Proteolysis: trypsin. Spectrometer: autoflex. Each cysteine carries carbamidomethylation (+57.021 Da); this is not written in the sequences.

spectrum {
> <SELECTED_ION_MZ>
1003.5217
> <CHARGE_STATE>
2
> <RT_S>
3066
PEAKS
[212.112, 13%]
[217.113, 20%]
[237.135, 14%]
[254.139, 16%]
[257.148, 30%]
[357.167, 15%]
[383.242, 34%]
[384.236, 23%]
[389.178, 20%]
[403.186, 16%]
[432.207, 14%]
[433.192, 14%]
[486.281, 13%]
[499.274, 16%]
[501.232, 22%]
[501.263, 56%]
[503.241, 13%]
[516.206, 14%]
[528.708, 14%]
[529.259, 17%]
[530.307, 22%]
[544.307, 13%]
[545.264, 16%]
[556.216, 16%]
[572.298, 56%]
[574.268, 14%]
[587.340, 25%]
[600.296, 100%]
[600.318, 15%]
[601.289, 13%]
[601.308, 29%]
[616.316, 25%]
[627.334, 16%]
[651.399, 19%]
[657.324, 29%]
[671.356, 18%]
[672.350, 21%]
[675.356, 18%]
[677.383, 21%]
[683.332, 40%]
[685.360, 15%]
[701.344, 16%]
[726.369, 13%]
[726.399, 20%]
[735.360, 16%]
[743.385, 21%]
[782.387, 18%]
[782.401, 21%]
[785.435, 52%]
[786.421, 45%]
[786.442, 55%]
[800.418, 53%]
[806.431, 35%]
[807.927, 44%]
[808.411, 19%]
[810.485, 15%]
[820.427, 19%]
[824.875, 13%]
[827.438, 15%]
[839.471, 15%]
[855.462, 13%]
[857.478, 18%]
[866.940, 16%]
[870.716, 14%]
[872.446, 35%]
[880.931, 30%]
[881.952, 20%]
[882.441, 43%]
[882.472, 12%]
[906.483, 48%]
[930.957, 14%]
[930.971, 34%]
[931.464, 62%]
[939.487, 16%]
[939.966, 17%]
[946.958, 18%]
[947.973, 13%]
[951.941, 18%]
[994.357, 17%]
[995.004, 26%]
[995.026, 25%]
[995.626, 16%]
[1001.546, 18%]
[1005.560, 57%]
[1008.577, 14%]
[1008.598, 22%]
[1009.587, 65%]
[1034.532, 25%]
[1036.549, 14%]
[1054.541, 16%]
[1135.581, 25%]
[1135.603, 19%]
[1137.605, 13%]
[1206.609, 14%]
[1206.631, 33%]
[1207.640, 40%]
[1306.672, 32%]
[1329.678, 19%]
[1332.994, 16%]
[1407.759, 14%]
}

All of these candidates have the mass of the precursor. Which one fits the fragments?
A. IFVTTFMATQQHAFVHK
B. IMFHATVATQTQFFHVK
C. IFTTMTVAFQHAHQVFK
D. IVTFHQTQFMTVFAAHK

Answer B: IMFHATVATQTQFFHVK. Totals of matched b and y ions: 2 for A, 15 for B, 0 for C and 2 for D.

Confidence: confident, 99%
Ion assignments: 383.242 y3, 530.307 y4, 677.383 y5, 906.483 y7, 1034.532 y8, 1135.581 y9, 1206.631 y10, 807.927 y14^2+, 529.259 b4, 600.296 b5, 701.344 b6, 800.418 b7, 601.308 b11^2+, 1329.678 b12, 880.931 b15^2+, 872.446 y15-H2O^2+, 683.332 b6-H2O, 782.401 b7-H2O, 501.263 a4, 572.298 a5, 995.004 parent-NH3^2+, 1207.640 y10 isotope